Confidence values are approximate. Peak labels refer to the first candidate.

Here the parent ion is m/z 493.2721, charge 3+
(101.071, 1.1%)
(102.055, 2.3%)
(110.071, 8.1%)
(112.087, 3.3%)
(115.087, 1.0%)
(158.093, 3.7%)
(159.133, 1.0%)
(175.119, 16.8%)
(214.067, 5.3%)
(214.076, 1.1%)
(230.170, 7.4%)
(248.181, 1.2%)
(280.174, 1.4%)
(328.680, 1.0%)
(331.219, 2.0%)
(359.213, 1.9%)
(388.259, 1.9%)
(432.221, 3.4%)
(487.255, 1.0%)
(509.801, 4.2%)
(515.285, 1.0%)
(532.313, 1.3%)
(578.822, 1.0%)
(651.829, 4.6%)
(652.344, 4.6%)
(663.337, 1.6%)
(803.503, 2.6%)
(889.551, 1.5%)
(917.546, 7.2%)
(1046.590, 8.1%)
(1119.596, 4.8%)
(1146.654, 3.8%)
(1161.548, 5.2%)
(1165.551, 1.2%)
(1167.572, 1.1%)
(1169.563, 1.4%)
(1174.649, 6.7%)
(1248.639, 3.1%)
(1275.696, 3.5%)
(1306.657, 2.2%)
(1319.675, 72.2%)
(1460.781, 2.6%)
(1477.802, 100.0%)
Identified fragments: precursor 1477.802, y1 175.119, b5 1046.590, whole tag 230.170, b4 917.546, b6 1174.649, y7 1119.596, b7^2+ 652.344, a6 1146.654, y1-NH3 158.093, y3 432.221, imm(R-NH3) 112.087, b3 803.503, imm(E) 102.055, a1 331.219, b1 359.213, a4 889.551, imm(Q) 101.071, b6-H2O^2+ 578.822, b5-NH3^2+ 515.285
Sequence: (+229.16)-ESK(+229.16)NEQER [confident, 99%]
Modifications: a TMT 6/10/11-plex tag on the N-terminus and a TMT 6/10/11-plex tag on K3; Precursor error: +0.4 ppm; Bond coverage: 6 of 7; Organism: Homo sapiens; Observed mass: 1476.794 Da; Order taken from the database: S2-K3

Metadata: The sample is from Homo sapiens. Sample conditions: material: esophageal biopsy; multiplexed: Barrett's esophagus, paired adjacent normal and non-Barrett's control biopsies. The digestion used trypsin. Data were collected on Q Exactive HF-X. Fragment m/z values are singly charged equivalents where a charge could be assigned, and as recorded otherwise.